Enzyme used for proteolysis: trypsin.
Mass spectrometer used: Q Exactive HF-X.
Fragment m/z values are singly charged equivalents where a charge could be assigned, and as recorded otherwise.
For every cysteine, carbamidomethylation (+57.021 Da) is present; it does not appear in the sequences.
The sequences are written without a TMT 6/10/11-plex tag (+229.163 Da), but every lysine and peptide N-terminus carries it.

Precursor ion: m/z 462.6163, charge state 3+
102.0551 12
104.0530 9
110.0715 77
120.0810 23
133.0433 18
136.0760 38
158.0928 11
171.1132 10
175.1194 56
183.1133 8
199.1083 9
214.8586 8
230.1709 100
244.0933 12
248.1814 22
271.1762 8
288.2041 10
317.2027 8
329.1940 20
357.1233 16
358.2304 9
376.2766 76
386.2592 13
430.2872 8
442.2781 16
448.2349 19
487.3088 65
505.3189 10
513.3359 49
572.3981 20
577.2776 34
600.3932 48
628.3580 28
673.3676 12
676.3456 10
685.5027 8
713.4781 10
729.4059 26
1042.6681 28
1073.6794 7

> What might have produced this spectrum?
SLGLLCHK
Estimated probability: 0.99
Other candidates: none

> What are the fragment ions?
110.07,Imm-H
133.04,Imm-C(cam)
230.17,whole tag
317.20,b1
376.28,y1
430.29,b2
487.31,b3
513.34,y2
572.40,a4
600.39,b4
673.37,y3
713.48,b5

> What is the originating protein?
Transcription factor E2F8 (E2F8, A0AVK6), residues 117 to 124.

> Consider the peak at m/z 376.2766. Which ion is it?
The ion y1 gives the peak at m/z 376.2766; it corresponds to the last residue (K), charge 1+.